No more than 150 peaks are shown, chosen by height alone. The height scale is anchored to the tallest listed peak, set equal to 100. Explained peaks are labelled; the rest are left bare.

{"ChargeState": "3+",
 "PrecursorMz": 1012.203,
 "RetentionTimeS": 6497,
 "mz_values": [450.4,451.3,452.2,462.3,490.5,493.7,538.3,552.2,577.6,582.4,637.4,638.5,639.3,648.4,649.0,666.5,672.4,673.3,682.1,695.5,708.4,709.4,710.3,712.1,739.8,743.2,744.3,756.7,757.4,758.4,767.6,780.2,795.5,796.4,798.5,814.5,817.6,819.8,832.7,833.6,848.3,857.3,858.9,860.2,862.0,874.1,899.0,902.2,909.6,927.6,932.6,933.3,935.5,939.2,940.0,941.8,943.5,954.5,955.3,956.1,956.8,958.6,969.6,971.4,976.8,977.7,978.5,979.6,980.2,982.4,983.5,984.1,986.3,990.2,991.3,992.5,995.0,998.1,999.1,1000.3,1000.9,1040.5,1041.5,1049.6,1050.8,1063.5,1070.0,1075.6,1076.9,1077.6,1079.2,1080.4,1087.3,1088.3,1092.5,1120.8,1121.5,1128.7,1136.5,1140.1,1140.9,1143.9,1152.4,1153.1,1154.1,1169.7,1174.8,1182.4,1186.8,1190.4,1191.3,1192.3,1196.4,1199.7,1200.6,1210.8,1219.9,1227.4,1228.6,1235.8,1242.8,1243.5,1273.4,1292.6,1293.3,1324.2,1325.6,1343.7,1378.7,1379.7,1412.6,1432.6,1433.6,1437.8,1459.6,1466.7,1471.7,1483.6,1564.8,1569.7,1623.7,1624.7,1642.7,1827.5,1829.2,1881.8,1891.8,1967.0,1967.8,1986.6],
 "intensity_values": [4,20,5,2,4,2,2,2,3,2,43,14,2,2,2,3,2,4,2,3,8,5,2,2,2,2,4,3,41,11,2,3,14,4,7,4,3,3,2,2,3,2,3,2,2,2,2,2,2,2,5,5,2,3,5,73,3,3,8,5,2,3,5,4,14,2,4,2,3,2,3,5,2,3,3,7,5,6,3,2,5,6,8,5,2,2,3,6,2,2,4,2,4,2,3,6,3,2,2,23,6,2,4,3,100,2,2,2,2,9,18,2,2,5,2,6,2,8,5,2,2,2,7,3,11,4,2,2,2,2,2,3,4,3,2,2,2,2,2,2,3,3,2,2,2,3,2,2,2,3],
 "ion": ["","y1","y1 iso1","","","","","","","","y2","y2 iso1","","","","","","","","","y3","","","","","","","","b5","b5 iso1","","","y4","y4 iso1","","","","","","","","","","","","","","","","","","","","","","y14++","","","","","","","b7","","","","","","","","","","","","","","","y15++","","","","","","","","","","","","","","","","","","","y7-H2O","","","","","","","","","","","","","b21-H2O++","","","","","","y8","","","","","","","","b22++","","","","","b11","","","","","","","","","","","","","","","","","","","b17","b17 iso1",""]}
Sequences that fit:
1) (tmtpro)-NAPGIPDALPQSPFDAALC(cam)SAWK(tmtpro) (0.99)
Chemical formula: C125[13C]14H214N30[15N]4O39S
Cleavages seen: 11 of 22
Protein: GDP-D-glucose phosphorylase 1 (GDPGP1, Q6ZNW5)
Location: 46-68
Measured neutral mass: 3033.587 Da
Order not fixed by the main ion series: N1-I5, P6-D7, P10-Q11, S12-D15, L18-C19

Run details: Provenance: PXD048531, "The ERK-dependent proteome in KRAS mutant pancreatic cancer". The sample was sourced from Homo sapiens. Sample details: material: cultured cells; health: pancreatic ductal adenocarcinoma (KRAS mutant); extract: total peptides (global proteome); multiplexed conditions: SCH772984 1 uM vs vehicle (DMSO), 1 h and 24 h; fraction: 15. Protease for the digest: trypsin. Mass spectrometer Orbitrap Fusion Lumos, fragmentation CID. Fragment m/z values are accurate only to about 0.5.